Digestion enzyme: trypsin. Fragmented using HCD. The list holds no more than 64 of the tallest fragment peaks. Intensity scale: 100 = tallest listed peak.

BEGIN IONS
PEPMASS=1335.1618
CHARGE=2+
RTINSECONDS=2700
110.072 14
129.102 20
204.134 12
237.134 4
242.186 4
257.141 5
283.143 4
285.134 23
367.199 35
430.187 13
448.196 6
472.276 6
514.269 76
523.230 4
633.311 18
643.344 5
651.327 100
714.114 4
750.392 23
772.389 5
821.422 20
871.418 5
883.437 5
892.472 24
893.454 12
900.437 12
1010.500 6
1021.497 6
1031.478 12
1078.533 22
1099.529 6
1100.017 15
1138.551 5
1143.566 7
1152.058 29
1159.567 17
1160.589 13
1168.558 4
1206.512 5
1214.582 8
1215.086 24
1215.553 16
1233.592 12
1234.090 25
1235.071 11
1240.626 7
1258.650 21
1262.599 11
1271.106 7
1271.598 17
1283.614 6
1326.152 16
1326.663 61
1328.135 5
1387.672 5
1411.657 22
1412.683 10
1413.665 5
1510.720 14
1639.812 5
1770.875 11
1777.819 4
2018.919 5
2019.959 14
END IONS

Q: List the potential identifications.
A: {"LKTEGNEQMKVENFEAAVHFYGK": "98%"}

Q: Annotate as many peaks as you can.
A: 110.072 = imm(H) | 129.102 = y1-H2O | 204.134 = y2 | 237.134 = int(VH) | 242.186 = b2 | 257.141 = int(HF-CO) | 285.134 = int(HF) | 367.199 = y3 | 448.196 = int(HFY) | 472.276 = b4 | 514.269 = y4 | 633.311 = y11-NH3^2 | 643.344 = b6 | 651.327 = y5 | 750.392 = y6 | 772.389 = b7 | 821.422 = y7 | 892.472 = y8 | 900.437 = b8 | 1021.497 = y9 | 1031.478 = b9 | 1078.533 = b19^2 | 1099.529 = y19^2 | 1143.566 = b20-NH3^2 | 1152.058 = b20^2 | 1159.567 = b10 | 1168.558 = y10 | 1214.582 = y21^2 | 1233.592 = b21^2 | 1234.090 = b21^2 isotope | 1240.626 = b11-H2O | 1258.650 = b11 | 1326.152 = prec-H2O^2 | 1326.663 = prec-NH3^2 | 1387.672 = b12 | 1411.657 = y12 | 1510.720 = y13 | 1777.819 = b15